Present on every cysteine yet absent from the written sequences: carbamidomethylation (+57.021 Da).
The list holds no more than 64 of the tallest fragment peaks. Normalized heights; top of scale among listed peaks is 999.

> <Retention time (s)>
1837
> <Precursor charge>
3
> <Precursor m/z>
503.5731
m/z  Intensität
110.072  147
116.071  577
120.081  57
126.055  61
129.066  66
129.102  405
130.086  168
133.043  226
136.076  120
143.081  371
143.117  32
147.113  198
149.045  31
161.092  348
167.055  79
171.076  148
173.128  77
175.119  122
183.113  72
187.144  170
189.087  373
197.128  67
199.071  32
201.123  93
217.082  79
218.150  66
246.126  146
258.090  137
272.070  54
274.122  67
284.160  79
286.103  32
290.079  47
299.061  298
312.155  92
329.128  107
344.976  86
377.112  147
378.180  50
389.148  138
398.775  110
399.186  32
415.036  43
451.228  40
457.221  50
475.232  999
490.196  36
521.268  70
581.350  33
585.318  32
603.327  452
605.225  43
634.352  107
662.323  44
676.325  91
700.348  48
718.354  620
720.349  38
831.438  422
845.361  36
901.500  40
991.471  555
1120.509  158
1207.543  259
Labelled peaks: y1-18 (129.10); y1-17 (130.09); immonium C(cam) (133.04); y1 (147.11); a2 (161.09); b2-18 (171.08); b2 (189.09); int SE-18 (199.07); y2-17 (201.12); int SE (217.08); y2 (218.15); int CL-28 (246.13); int PC (258.09); int EC-18 (272.07); int CL (274.12); b3-18 (284.16); int EC (290.08); int PCA (329.13); int SEC (377.11); y3 (378.18); int CLD (389.15); y4-18 (457.22); y4 (475.23); int LSEC (490.20); y5 (603.33); y6-18 (700.35); y6 (718.35); y7 (831.44); y8 (991.47); y9 (1120.51); y10 (1207.54)
Shortlist:
1. STLSECLDKPCAK [99%]
Monoisotopic mass: 1507.7011 Da
Backbone bonds with an ion: 11 of 12
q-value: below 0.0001
Protein: Venom protein (G4VTQ2)
Taxon: Schistosoma mansoni
Order not shown by the fragments: S1-T2

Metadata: The sample analysed here came from Schistosoma mansoni. Dissected worm fragments were sonicated, denatured with RapiGest, reduced, alkylated and trypsin-digested; 700 ng of peptides per run were separated over a 90 min gradient on a Q Exactive HF in positive mode with Top16 DDA. Recorded for this sample: material: esophageal fragment of adult worm; time: adult, 45 days after mouse infection. enzyme=trypsin. Spectra were acquired on Q Exactive HF.